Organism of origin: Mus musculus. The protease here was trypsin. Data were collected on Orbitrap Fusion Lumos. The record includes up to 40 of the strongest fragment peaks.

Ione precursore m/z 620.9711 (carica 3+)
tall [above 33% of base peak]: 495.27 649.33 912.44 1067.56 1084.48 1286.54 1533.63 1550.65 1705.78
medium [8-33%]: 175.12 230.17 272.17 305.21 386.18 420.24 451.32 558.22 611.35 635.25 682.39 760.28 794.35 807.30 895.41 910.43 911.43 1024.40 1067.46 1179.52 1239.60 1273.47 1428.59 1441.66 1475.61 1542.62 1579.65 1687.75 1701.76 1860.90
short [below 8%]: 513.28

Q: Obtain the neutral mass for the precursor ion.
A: The m/z less the proton mass (1.00728), all multiplied by 3, is 1859.891 Da.

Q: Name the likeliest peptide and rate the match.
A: [TMTpro]-DSDGDGRGDAC[Carbamidomethyl]K[TMTpro]
Certainty: near certain

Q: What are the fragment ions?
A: 1067.56 y7 | 794.35 b5 | 420.24 b1 | 451.32 y1 | 1239.60 y9 | 1860.90 parent | 611.35 y2 | 305.21 tag ion | 682.39 y3 | 1179.52 b9 | 1441.66 y11

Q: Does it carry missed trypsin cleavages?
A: Cleavage did not occur after R7; the total is 1.

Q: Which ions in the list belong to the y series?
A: y1, y2, y3, y7, y9 and y11.